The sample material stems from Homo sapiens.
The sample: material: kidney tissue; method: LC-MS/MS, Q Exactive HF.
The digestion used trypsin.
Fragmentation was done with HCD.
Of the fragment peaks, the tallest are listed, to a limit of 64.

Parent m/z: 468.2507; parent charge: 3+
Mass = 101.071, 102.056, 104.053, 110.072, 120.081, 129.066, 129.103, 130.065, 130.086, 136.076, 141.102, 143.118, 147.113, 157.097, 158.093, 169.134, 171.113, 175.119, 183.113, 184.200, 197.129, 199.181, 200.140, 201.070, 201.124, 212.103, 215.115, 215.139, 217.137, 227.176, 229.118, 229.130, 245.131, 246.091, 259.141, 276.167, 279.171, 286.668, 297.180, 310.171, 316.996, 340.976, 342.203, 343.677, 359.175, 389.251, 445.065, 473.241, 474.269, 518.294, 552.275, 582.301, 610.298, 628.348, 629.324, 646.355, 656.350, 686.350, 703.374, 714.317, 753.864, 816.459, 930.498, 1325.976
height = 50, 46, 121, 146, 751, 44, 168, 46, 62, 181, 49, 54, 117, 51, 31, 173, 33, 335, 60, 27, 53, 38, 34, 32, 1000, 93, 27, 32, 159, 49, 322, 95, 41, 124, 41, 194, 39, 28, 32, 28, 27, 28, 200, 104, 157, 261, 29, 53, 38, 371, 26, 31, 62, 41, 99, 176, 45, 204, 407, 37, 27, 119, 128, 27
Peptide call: DLLMNLGQEITR
Estimated confidence: high, 99%
Mods: none | Molecular formula: C59H103N17O20S | Theoretical neutral mass: 1401.7286 Da | Protein's organism: Homo sapiens | Order not shown by the fragments: D1-L2
Explained peaks: y1 +R (175.119); y2 +T (276.167); y3 +I (389.251); y4 +E (518.294); y5 +Q (646.355); y6 +G (703.374); y7 +L (816.459); y8 +N (930.498); b2 +DL (229.118); b3 +L (342.203); b4 +M (473.241); y1-NH3 (158.093); y2-NH3 (259.141); y5-H2O (628.348); y5-NH3 (629.324); y6-NH3 (686.350); y6-NH3++ (343.677); a2 (201.124); internal-LG-CO (143.118); internal-LG (171.113); internal-IT-H2O (197.129); internal-LL-CO (199.181); internal-IT (215.139); internal-LM-CO (217.137); internal-LL (227.176); internal-LM (245.131); internal-MN (246.091); internal-LMN (359.175); imm. Q (101.071); imm. E (102.056); imm. M (104.053)